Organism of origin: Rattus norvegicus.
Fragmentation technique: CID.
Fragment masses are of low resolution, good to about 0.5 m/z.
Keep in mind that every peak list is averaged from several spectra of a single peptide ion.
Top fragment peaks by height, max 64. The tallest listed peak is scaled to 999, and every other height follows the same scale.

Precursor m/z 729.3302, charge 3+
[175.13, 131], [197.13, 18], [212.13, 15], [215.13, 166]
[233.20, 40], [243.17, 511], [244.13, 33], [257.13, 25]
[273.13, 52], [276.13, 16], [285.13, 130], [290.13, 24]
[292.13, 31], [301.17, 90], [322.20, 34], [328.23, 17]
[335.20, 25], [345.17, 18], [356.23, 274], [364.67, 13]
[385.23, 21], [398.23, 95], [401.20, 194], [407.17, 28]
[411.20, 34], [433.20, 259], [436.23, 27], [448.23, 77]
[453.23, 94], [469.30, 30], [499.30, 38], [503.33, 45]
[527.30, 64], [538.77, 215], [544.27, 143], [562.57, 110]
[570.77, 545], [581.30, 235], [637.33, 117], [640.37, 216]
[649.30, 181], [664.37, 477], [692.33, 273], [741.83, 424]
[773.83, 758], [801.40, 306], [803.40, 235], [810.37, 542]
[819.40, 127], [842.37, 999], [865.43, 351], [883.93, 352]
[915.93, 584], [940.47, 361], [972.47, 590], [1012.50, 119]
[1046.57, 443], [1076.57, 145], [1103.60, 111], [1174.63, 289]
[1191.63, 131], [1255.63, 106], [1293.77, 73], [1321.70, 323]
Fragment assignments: 175.13 y1, 215.13 a2, 243.17 b2, 273.13 y2-NH3, 290.13 y2, 328.23 a3, 356.23 b3, 433.20 y6(2+), 436.23 y3-NH3, 453.23 y3, 503.33 b4, 570.77 y9(2+), 581.30 y4, 640.37 b5, 692.33 y11(2+), 773.83 y12(2+), 803.40 b6 or b13(2+), 842.37 y13(2+), 865.43 y6, 915.93 y14(2+), 972.47 y15(2+), 1012.50 y7, 1046.57 b8, 1103.60 b9, 1174.63 b10, 1255.63 y10, 1321.70 b11
Matches:
* IELFHYQDGAFHM[+15.9949]QYDR - very strong
Elemental formula: C99H136N26O29S; Calculated monoisotopic mass: 2184.9687 Da; Backbone bonds with an ion: 14 of 16; Protein match: Protein disulfide-isomerase A5 (Pdia5, Q5I0H9); Residues: 106-122; Protein's organism: Rattus norvegicus; Order not shown by the fragments: I1-E2, H12-M13